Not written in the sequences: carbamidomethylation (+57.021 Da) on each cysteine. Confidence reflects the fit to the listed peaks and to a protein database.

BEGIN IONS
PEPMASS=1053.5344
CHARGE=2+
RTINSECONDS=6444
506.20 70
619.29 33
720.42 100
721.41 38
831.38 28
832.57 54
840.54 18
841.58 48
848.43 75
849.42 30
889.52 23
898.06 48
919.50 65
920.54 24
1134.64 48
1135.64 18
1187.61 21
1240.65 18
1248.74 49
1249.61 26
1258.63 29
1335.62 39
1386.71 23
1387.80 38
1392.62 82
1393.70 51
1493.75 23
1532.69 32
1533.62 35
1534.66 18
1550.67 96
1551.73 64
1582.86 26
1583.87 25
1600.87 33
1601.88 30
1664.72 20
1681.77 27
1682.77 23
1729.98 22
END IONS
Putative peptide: VVLIMGTGSNNTAQTIEDSR - confident
Calculated mass: 2105.0423 Da; Precursor mass error: +5.7 ppm; Explained intensity: 86%; Bonds covered: 14 of 19; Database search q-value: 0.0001; Precursor neutral mass: 2105.054 Da; Order not shown by the fragments: V1-L3, N11-T12, D18-R20
Annotation: y6 = 720.42, y15 = 1550.67, y13 = 1392.62, y7 = 848.43, y4 = 506.20, y8 = 919.50, y15 isotope = 1551.73, y13 isotope = 1393.70, y11 = 1248.74, y16++ = 841.58, y17++ = 898.06, y10 = 1134.64, y12 = 1335.62, y6 isotope = 721.41, b16 = 1600.87, y5 = 619.29, y7 isotope = 849.42, b16 isotope = 1601.88, b13 = 1258.63, y7-NH3 = 831.38, y16 = 1681.77, y11 isotope = 1249.61, b16-H2O = 1582.86, y8 isotope = 920.54, y14 = 1493.75, b14 = 1386.71, y16 isotope = 1682.77, b17 = 1729.98, b12 = 1187.61, y16-NH3 = 1664.72, b13-H2O = 1240.65, b9-H2O = 840.54, y10 isotope = 1135.64

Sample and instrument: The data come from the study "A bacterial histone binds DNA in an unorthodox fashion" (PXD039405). Conditions of this sample: organism: Bdellovibrio bacteriovorus; material: cells; extract: sucrose gradient top fraction (soluble cytosolic proteins); method: LTQ Orbitrap Velos, CID, 120 min stepped gradient. Enzymatic digestion was performed using trypsin. Fragment ions were generated by CID. Fragment m/z values are accurate only to about 0.5.